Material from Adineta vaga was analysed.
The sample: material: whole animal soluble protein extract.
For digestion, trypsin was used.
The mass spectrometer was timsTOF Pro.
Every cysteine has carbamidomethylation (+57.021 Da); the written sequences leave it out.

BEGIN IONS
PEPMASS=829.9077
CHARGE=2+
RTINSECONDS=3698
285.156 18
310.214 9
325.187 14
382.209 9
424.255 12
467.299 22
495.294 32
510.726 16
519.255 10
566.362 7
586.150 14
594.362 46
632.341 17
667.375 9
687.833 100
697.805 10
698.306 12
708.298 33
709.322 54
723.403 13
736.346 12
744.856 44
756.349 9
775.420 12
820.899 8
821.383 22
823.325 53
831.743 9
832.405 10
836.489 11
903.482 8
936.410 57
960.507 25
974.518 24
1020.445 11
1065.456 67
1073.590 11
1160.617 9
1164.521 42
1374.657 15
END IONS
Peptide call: VANPIVELDGDEMTR - 0.99
Chemical formula: C69H115N19O26S; Precursor error: +1.6 ppm; Bonds covered: 8 of 14
Ion assignments: 687.833 y12++, 1065.456 y9, 936.410 y8, 823.325 y7, 594.362 b6, 744.856 y13++, 1164.521 y10, 708.298 y6, 495.294 b5, 467.299 a5, 285.156 b3, 1374.657 y12, 325.187 internal NPI, 723.403 b7, 736.346 y13-NH3++, 424.255 internal NPIV, 836.489 b8, 382.209 b4, 310.214 internal PIV, 820.899 precursor-H2O++